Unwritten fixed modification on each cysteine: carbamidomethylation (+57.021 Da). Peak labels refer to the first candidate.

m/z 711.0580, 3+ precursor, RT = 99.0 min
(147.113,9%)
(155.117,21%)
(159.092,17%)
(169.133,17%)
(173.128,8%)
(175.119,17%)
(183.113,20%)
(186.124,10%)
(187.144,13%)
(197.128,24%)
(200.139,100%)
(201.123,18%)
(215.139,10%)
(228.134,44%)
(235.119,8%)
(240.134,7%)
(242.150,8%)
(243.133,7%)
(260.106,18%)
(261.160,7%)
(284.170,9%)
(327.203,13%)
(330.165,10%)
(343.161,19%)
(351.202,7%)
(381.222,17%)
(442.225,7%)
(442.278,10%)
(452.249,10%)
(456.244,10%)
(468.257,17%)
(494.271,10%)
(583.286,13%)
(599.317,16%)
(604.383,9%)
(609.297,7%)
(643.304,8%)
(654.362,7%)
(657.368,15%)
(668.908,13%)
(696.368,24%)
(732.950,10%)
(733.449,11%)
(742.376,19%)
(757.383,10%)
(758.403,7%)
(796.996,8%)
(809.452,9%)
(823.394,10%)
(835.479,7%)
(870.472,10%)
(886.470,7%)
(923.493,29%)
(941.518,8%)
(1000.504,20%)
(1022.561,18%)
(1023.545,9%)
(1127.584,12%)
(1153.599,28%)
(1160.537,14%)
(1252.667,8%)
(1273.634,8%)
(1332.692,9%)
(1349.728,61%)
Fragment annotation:
147.113 → y1
169.133 → int PV-CO
197.128 → int PV
200.139 → a2
228.134 → b2
235.119 → int PH
284.170 → y2
327.203 → b3
343.161 → int DLGG
381.222 → y3
442.225 → b4
456.244 → int NILD
468.257 → y4
583.286 → y5
654.362 → int PVMVNI
696.368 → y6
809.452 → y7
923.493 → y8
1022.561 → y9
1153.599 → y10
1252.667 → y11
1332.692 → y12-NH3
1349.728 → y12
Candidates:
1) NIVDLGGLPVMVNILDSPHK [99%]
Modified residues: none; Formula: C95H159N25O28S; Monoisotopic mass: 2130.1507 Da; Error: +0.7 ppm; Share of listed intensity explained: 52%; Bonds covered: 15 of 19; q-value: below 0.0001; Measured neutral mass: 2130.152 Da; Order not fixed by the main ion series: N1-I2, L5-L8
Apparently also in the isolation window: TDLAQNVLLCGGSSLFTGFK [z=3] - b3 330.165, y3 351.202, y4 452.249, y5 599.317, b6 643.304, b7 742.376, y8 886.470, y10 1000.504, y11 1160.537

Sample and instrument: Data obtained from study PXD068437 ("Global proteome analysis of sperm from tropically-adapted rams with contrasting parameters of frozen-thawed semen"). The sample analysed here came from Ovis aries. Sample conditions: strain: hair sheep. For digestion, trypsin was used. Spectrometer: Q Exactive Plus.